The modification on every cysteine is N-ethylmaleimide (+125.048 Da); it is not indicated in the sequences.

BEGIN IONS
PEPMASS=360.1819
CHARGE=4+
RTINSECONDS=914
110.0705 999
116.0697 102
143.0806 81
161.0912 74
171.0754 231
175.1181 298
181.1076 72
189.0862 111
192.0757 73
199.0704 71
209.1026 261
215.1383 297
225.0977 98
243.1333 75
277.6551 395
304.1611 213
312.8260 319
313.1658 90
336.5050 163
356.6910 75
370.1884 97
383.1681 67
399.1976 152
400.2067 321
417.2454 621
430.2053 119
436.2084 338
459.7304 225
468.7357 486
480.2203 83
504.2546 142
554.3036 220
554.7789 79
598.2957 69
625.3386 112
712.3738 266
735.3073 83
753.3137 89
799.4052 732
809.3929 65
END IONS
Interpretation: LESTAHSSAHLER
ID confidence: 99%
Other candidates: -
Calculated monoisotopic mass: 1436.7008 Da
Error: -1.6 ppm
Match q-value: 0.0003
Neutral mass: 1436.698 Da
Residues the ladder does not order: L1-E2
Assignments:
110.0705  immonium H
161.0912  internal ST-CO
171.0754  internal ST-H2O
175.1181  y1
181.1076  internal AH-CO
189.0862  internal ST
209.1026  internal AH
215.1383  a2
225.0977  internal HS
243.1333  b2
277.6551  y4++
304.1611  y2
312.8260  y8+++
336.5050  y9+++
356.6910  y6++
370.1884  y10+++
383.1681  internal AHSS
399.1976  y11+++
400.2067  y7++
417.2454  y3
459.7304  y8-H2O++
468.7357  y8++
504.2546  y9++
554.3036  y4
554.7789  y10++
598.2957  y11++
625.3386  y5
712.3738  y6
799.4052  y7

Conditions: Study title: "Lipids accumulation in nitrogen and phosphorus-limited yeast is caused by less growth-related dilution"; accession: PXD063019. Species in the dataset: Yarrowia lipolytica and Rhodotorula toruloides. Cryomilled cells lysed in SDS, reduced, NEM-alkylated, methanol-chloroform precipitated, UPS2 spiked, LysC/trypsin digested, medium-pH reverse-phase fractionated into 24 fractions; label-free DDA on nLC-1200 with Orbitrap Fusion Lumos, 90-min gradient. Conditions of this sample: strain: IFO0880; material: cells; method: label-free data-dependent acquisition, Orbitrap Fusion Lumos. Digestion enzyme: trypsin. Fragmentation | HCD.